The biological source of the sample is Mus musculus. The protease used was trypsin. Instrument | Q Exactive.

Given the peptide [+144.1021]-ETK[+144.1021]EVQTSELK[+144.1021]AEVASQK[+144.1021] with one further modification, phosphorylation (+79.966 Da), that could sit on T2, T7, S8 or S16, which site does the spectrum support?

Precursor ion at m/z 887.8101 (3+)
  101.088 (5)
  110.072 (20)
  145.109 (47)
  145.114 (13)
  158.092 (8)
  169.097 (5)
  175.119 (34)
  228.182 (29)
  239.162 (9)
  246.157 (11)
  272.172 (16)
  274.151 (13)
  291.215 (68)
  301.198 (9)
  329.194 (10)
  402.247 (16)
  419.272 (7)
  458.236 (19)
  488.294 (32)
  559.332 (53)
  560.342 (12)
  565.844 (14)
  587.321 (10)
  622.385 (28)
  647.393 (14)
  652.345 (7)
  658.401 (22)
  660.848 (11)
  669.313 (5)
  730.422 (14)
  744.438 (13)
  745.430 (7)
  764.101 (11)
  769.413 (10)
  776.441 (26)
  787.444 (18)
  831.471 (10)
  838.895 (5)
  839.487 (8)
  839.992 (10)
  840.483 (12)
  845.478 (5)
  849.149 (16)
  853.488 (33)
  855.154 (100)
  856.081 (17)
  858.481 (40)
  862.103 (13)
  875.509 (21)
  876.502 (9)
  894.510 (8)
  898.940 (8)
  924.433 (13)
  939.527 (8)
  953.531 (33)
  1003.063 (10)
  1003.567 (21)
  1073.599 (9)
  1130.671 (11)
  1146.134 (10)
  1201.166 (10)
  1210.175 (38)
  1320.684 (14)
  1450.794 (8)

Localization to S16 is in line with b11++ at 853.488, b13++ at 953.531 and b9+ at 1320.684; localization to S8 is not. The ion evidence from b11++ at 853.488, b13++ at 953.531 and b9+ at 1320.684 matches a modified S16 and not a modification on T7. The ions b4+ at 776.441, b11++ at 853.488 and b13++ at 953.531 fit S16 and not T2. The modification sits at S16, so the peptide is [+144.1021]-ETK[+144.1021]EVQTSELK[+144.1021]AEVAS[+79.9663]QK[+144.1021].

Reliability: near certain
What each peak is: 145.109 -> tag ion, 246.157 -> a1+, 274.151 -> b1+, 291.215 -> y1+, 402.247 -> y2-NH3+, 419.272 -> y2+, 488.294 -> y3-H3PO4+, 559.332 -> y4-H3PO4+, 565.844 -> y8-H3PO4++, 587.321 -> b8-H2O++, 622.385 -> y9-H3PO4++, 647.393 -> b3+, 658.401 -> y5-H3PO4+, 660.848 -> b9++, 730.422 -> y11-H3PO4++, 776.441 -> b4+, 787.444 -> y6-H3PO4+, 853.488 -> b11++, 855.154 -> p-H3PO4+++, 858.481 -> b5-NH3+, 875.509 -> b5+, 894.510 -> y14-H3PO4++, 953.531 -> b13++, 1003.063 -> b14++, 1003.567 -> b6+, 1130.671 -> y8-H3PO4+, 1320.684 -> b9+